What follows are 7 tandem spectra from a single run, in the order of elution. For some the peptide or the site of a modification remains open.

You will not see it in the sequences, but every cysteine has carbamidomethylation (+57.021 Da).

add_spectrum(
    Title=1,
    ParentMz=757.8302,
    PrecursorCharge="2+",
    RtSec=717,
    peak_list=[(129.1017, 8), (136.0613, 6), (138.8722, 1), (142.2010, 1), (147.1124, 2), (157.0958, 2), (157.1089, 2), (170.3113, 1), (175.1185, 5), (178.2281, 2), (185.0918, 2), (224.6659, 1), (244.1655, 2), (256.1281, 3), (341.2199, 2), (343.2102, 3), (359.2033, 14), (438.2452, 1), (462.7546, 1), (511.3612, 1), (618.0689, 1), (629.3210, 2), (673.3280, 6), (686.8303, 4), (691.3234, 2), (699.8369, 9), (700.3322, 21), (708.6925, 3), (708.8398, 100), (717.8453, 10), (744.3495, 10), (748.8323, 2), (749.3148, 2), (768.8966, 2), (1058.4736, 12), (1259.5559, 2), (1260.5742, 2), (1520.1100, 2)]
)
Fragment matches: int PS-28 (157.0958) | y1-18 (157.1089) | y1 (175.1185) | int PS (185.0918) | y3 (359.2033) | b5 (629.3210) | y7-98 (673.3280) | precursor-98^2 (708.8398) | b6 (744.3495) | precursor-18^2 (748.8323) | precursor-17^2 (749.3148) | b10-98 (1058.4736) | y12-98 (1260.5742)
Best hit: RLETEDTSGS[Phospho]PSR (70%); else RLETEDTS[Phospho]GSPSR (10%); else RLETEDT[Phospho]SGSPSR (10%)

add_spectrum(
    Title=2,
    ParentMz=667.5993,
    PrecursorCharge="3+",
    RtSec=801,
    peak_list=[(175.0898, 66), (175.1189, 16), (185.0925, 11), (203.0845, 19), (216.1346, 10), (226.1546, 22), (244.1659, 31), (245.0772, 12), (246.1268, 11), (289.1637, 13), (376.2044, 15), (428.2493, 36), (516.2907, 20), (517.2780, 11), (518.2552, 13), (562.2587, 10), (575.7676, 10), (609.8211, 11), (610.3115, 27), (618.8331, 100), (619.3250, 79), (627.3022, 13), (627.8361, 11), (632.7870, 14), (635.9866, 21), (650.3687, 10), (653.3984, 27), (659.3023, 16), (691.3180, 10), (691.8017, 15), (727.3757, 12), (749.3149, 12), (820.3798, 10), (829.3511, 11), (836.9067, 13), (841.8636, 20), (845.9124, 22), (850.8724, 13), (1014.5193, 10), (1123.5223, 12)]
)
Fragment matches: a2 (175.0898) | b2 (203.0845) | y2-18 (226.1546) | y2 (244.1659) | y4 (428.2493) | y10^2 (562.2587) | y6 (653.3984) | y13^2 (691.8017) | y14^2 (749.3149) | y17-98^2 (850.8724) | y10 (1123.5223)
Best hit: AMGDEDSGDSDTS[Phospho]PKPSPK (65%); else AMGDEDSGDS[Phospho]DTSPKPSPK (10%); else AMGDEDSGDSDT[Phospho]SPKPSPK (10%)

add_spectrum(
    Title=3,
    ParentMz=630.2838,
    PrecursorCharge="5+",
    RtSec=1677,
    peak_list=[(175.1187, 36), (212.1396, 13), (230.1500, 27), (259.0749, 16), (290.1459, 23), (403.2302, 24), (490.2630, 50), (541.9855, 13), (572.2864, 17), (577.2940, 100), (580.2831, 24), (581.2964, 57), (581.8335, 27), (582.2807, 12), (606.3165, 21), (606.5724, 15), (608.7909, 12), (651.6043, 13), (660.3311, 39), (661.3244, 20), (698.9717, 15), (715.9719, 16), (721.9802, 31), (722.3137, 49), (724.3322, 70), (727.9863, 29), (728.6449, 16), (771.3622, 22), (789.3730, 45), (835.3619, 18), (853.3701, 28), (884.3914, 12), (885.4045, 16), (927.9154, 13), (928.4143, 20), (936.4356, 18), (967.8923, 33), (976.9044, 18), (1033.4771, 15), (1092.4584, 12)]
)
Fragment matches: y1 (175.1187) | b2-18 (212.1396) | b2 (230.1500) | y2 (290.1459) | y3 (403.2302) | y4 (490.2630) | y5 (577.2940) | y6-64 (660.3311) | b21^3 (698.9717) | y6 (724.3322) | b22^3 (727.9863) | y7-64 (789.3730) | y7-18 (835.3619) | y7 (853.3701)
Best hit: KTPEGRAS[Phospho]PALGSGHHDGSGDSLEM[Oxidation]SSLDR (55%); else KTPEGRASPALGSGHHDGSGDS[Phospho]LEM[Oxidation]SSLDR (10%); else KT[Phospho]PEGRASPALGSGHHDGSGDSLEM[Oxidation]SSLDR (10%); else KTPEGRASPALGS[Phospho]GHHDGSGDSLEM[Oxidation]SSLDR (5%)

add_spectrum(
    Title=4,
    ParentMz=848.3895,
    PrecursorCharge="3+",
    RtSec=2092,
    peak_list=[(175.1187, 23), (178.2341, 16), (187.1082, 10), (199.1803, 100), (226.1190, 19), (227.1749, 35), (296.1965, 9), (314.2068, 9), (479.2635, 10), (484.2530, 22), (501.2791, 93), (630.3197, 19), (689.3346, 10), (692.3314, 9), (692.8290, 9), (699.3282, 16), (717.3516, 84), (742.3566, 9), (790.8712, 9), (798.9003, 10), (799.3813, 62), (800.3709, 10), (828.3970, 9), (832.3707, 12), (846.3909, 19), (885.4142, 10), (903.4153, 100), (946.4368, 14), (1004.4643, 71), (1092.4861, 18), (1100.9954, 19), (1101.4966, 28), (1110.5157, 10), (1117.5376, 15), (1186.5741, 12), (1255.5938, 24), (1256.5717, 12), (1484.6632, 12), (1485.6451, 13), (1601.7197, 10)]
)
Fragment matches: y1 (175.1187) | a2 (199.1803) | int PQ (226.1190) | b2 (227.1749) | b3-18 (296.1965) | b3 (314.2068) | y4-17 (484.2530) | y4 (501.2791) | y5 (630.3197) | y6 (717.3516) | y7 (846.3909) | y8 (903.4153) | y9 (1004.4643) | y10 (1117.5376) | y11-98 (1186.5741)
Best hit: IISANGCKVDNSS[Phospho]LTGESEPQTR (70%); else IISANGCKVDNS[Phospho]SLTGESEPQTR (30%)

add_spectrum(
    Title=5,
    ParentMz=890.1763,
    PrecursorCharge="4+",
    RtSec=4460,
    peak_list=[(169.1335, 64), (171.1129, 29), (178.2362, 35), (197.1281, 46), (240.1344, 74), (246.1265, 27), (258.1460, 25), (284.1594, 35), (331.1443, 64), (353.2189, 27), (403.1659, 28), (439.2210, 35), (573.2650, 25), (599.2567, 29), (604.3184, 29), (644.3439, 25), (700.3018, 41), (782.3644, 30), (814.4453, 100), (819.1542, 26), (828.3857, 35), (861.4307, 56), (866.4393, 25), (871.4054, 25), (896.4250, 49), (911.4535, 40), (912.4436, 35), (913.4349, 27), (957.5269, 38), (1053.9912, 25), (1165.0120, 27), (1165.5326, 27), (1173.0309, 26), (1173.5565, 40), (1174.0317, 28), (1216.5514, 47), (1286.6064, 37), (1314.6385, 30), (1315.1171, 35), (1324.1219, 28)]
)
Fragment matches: b2 (171.1129) | y2-18 (258.1460) | b3 (331.1443) | int CLE (403.1659) | y3 (439.2210) | b5 (573.2650) | y4 (599.2567) | y5 (700.3018) | b7 (814.4453) | y14^2 (896.4250) | y7 (912.4436) | b23-17^2 (1315.1171)
Best hit: GLCLEKLPVS[Phospho]SSTSNLHVDREQDVITCYEK (25%); else GLCLEKLPVSS[Phospho]STSNLHVDREQDVITCYEK (20%); else GLCLEKLPVSSSTS[Phospho]NLHVDREQDVITCYEK (20%); else GLCLEKLPVSSS[Phospho]TSNLHVDREQDVITCYEK (15%)

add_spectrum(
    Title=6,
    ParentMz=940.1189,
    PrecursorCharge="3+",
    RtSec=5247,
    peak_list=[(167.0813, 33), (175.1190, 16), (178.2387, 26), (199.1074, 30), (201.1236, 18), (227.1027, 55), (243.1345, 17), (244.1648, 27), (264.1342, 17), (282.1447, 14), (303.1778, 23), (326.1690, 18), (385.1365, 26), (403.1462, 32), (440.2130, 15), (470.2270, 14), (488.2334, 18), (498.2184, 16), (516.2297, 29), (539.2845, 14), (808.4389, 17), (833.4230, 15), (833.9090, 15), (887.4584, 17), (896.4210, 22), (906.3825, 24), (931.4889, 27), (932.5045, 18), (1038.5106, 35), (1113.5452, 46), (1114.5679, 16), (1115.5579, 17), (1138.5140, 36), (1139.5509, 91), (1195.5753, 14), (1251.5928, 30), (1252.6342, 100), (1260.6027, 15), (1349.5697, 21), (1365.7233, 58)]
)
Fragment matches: b2-98 (167.0813) | y2 (244.1648) | int DLP (326.1690) | b3-18 (403.1462) | int PEVN (440.2130) | int PEVNV (539.2845) | b8 (906.3825) | y9 (931.4889) | b11-98 (1138.5140) | b12-98 (1251.5928) | b12 (1349.5697)
Best hit: S[Phospho]PRPSSVDSQDLPEVNVGDTVAMLPK (55%)
Likely co-fragmented peptide: EASDIILTDDNFTSIVK (2+, m/z 940.98): b5 (516.2297) | y9 (1038.5106) | y10 (1139.5509) | y11 (1252.6342) | y12 (1365.7233)

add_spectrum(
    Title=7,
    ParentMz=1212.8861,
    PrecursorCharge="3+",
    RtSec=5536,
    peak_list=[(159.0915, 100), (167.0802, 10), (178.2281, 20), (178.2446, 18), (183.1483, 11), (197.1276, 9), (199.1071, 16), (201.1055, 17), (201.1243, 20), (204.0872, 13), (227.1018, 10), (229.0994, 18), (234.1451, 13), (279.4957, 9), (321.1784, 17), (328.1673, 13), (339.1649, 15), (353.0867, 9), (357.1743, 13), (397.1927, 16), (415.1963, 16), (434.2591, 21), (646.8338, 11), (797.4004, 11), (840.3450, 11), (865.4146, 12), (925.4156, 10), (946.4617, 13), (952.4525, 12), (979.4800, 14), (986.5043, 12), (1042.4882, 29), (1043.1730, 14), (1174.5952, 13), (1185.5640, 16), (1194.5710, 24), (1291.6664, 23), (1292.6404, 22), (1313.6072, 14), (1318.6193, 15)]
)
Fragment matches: W immonium (159.0915) | a2 (201.1243) | y2 (234.1451) | y3 (321.1784) | int PMV (328.1673) | b3-18 (397.1927) | b3 (415.1963) | y4 (434.2591) | y9 (979.4800) | y22-17^2 (1185.5640) | y12 (1291.6664)
Best hit: DLWPMVS[Phospho]PEDTQSLSFSEESPSKETSLDISSK (20%); else DLWPMVSPEDTQSLSFSEES[Phospho]PSKETSLDISSK (20%)

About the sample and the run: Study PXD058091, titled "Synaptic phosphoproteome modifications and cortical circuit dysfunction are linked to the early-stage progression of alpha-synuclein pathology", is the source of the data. Organism of origin: Mus musculus. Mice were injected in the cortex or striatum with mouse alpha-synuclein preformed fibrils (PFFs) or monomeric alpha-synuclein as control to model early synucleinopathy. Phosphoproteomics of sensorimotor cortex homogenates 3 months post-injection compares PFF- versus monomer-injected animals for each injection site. Recorded for this sample: strain: C57; material: sensorimotor cortex homogenate; treatment: monomeric alpha-synuclein (control); time: 3 months post-injection; extract: phosphopeptide enrichment (PolyMAC). The protease here was trypsin. Fragment spectra were generated by HCD and measured on Orbitrap Fusion Lumos.